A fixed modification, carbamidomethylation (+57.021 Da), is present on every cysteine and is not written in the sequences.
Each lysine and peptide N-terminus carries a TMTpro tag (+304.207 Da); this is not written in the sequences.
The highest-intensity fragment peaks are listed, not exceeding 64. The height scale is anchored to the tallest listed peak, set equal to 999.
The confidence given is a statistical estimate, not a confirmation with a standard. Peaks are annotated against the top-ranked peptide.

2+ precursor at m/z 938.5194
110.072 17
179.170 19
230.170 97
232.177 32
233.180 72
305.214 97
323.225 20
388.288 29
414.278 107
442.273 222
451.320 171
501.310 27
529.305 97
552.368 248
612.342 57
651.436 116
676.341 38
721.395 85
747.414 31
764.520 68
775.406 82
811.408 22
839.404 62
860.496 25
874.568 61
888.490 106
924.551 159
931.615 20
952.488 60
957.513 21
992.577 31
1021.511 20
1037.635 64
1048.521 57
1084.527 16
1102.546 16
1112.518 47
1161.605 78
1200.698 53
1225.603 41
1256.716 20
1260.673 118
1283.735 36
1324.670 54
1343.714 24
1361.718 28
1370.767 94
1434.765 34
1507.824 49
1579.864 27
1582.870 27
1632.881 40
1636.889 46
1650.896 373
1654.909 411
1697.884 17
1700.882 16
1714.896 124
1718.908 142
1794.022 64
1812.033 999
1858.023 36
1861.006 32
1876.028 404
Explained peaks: imm. H (110.072), cleaved tag (305.214), a1 (414.278), b1 (442.273), y1 (451.320), a2 (501.310), b2 (529.305), y2 (552.368), b3-CH4SO (612.342), y3 (651.436), b3 (676.341), y4 (764.520), b4-CH4SO (775.406), a4 (811.408), b4 (839.404), b5-CH4SO (888.490), y5 (924.551), b5 (952.488), y6 (1037.635), b6-CH4SO (1048.521), a6 (1084.527), b6 (1112.518), b7-CH4SO (1161.605), y7 (1200.698), b7 (1225.603), b8-CH4SO (1260.673), y8-CH4SO (1283.735), b8 (1324.670), b9-CH4SO (1361.718), y9-CH4SO (1370.767), y9 (1434.765), prec (1876.028)
What it could be:
1. HSM[+15.9949]YICLVTK 0.99
Modified residues: oxidation on M3 | Chemical formula: C71[13C]14H140N16[15N]4O22S2 | Theoretical neutral mass: 1875.0244 Da | Intensity explained: 49% | Bond coverage: 9 of 9 | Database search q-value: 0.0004 | Source protein: Titin (TTN, A0A9F5I8Y1) | Residues: 4412-4421 | Observed mass: 1875.024 Da

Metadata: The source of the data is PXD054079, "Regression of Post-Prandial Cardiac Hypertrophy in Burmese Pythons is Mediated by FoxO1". The analysed material came from Python bivittatus. Ventricle lysed in SDS buffer, reduced/alkylated, SP3 digestion with Lys-C/trypsin, TMTpro 16-plex labelling, high-pH reversed-phase fractionation into 12 fractions, nano C18 LC on Q Exactive HF-X, HCD MS2 data-dependent top-15. Protease: trypsin. These spectra were measured on Q Exactive HF-X. Charge deconvolution was applied to those fragments whose charge was readable.